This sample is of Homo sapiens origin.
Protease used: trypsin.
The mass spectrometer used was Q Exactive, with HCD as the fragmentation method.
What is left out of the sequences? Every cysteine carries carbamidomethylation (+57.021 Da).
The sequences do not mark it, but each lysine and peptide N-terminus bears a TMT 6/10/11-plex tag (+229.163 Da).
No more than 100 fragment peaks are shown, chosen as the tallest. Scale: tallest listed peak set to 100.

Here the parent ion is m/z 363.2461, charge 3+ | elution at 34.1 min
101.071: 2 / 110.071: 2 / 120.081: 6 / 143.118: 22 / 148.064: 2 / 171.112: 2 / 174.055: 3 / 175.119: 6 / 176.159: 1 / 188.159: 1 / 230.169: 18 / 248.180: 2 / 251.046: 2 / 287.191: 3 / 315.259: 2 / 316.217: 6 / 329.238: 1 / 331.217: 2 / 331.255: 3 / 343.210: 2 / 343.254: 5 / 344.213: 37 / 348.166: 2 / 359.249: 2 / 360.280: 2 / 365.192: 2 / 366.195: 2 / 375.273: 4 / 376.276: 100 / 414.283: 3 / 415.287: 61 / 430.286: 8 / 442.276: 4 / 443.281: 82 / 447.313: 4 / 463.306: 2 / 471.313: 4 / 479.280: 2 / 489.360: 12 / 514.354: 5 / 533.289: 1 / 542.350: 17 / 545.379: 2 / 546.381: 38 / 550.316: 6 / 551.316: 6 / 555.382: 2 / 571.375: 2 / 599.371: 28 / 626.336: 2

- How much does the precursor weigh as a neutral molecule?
  1086.716 Da, obtained as 3 × (m/z − 1.00728).

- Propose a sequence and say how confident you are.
  1. GGVVGIK (confidence 99%)

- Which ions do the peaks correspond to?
  y1	376.276
b3	443.281
a3	415.287
y3	546.381
b2	344.213
b5	599.371
internal GI-CO	143.118
intact tag	230.169
b4	542.350
y2	489.360
a2	316.217
a4	514.354
b1	287.191
y1-NH3	359.249
a5	571.375
internal GI	171.112

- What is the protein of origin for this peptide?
  Fructose-bisphosphate aldolase A (ALDOA, P04075), residues 102 to 108.